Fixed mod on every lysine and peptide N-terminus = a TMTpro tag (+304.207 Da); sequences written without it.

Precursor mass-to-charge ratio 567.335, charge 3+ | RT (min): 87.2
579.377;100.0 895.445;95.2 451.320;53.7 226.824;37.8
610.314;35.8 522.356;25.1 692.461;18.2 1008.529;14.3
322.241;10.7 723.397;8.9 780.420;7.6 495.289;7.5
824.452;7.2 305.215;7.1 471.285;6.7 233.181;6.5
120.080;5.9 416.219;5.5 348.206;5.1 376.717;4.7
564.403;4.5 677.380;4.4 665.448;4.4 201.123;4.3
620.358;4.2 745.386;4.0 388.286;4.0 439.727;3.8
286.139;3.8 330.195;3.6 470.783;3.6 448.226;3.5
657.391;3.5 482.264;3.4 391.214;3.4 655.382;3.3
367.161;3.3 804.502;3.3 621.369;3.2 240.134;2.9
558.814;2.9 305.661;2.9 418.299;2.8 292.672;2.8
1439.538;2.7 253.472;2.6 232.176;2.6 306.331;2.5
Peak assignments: 286.139 int DLG, 305.215 tag ion, 451.320 y1, 495.289 b1, 522.356 y2, 579.377 y3, 610.314 b2, 692.461 y4, 723.397 b3, 780.420 b4, 895.445 b5, 1008.529 b6
Candidate sequences:
1. W[Trp->Kynurenin]DLGDILGAK: 90%
Mods: oxidation to kynurenine on W1; Elemental formula: C65[13C]14H128N14[15N]4O22; Calculated mass: 1698.9802 Da; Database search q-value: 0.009; Precursor neutral mass: 1698.983 Da

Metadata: The digest was prepared with trypsin. What were the spectra measured on? Orbitrap Fusion Lumos.